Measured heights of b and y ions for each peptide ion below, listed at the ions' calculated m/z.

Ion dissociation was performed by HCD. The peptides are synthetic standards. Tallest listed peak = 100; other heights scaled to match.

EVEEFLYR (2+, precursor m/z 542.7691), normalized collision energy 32
175.119 28 y1
229.118 18 b2
299.671 5 y4++
338.182 66 y2
358.161 3 b3
451.266 52 y3
478.248 1 y7++
487.203 1 b4
598.335 81 y4
727.377 61 y5
856.420 100 y6
955.488 4 y7

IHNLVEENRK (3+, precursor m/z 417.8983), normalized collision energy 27
147.113 4 y1
209.132 9 y3++
239.642 1 b4++
251.150 54 b2
273.653 13 y4++
303.214 3 y2
338.175 11 y5++
353.698 1 b6++
365.193 50 b3
387.709 15 y6++
417.257 28 y3
444.251 13 y7++
475.241 1 b8++
478.277 71 b4
501.272 68 y8++
546.299 44 y4
553.291 2 b9++
569.802 100 y9++
577.346 15 b5
675.342 90 y5
706.388 5 b6
774.410 27 y6
835.431 1 b7
887.495 7 y7
1001.537 4 y8

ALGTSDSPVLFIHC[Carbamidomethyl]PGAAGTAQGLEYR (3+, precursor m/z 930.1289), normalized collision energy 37
175.119 12 y1
185.128 36 b2
242.150 15 b3
338.182 27 y2
343.198 3 b4
467.225 5 y3
580.309 4 y4
632.289 1 b7
637.330 13 y5
645.826 3 y13++
725.841 2 y14++
765.389 7 y6
794.370 5 y15++
798.398 1 b15++
828.410 1 b9
836.426 12 y7
924.446 2 y17++
937.474 6 y8
980.989 1 y18++
994.495 20 y9
1065.532 17 y10
1079.049 2 y20++
1088.562 1 b11
1136.569 7 y11
1193.591 12 y12
1223.595 2 y23++
1290.644 100 y13
1302.629 2 y25++
1450.674 35 y14
1587.733 26 y15
1700.817 9 y16
1847.886 6 y17
1960.970 2 y18

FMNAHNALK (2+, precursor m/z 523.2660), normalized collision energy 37
147.113 59 y1
260.197 18 y2
279.116 31 b2
291.672 5 y5++
327.190 6 y6++
331.234 14 y3
358.153 7 b6++
384.212 18 y7++
393.159 16 b3
393.671 2 b7++
445.277 54 y4
449.732 18 y8++
464.196 6 b4
582.336 65 y5
601.255 11 b5
653.373 45 y6
715.298 17 b6
767.416 100 y7
786.335 22 b7
898.456 28 y8

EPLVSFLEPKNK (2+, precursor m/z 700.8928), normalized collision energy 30
147.113 4 y1
227.103 5 b2
261.156 16 y2
340.187 10 b3
389.251 4 y3
438.253 2 y7++
439.255 8 b4
481.769 6 y8++
486.303 87 y4
526.287 2 b5
531.303 8 y9++
587.845 5 y10++
615.346 17 y5
636.372 10 y11++
673.356 1 b6
728.430 22 y6
786.440 2 b7
875.499 29 y7
915.482 3 b8
962.531 100 y8
1061.599 22 y9
1174.683 9 y10
1254.673 1 b11

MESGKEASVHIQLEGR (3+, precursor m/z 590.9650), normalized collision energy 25
232.140 20 y2
261.090 34 b2
348.122 4 b3
358.208 8 y6++
361.183 4 y3
426.738 28 y7++
474.267 11 y4
528.743 58 b10++
555.307 16 y10++
585.285 88 b11++
602.326 50 y5
619.828 27 y11++
649.314 17 b12++
683.875 9 y12++
705.856 3 b13++
712.386 21 y13++
715.410 36 y6
755.902 100 y14++
770.377 25 b14++
820.424 33 y15++
852.469 8 y7
919.419 16 b9
1056.478 3 b10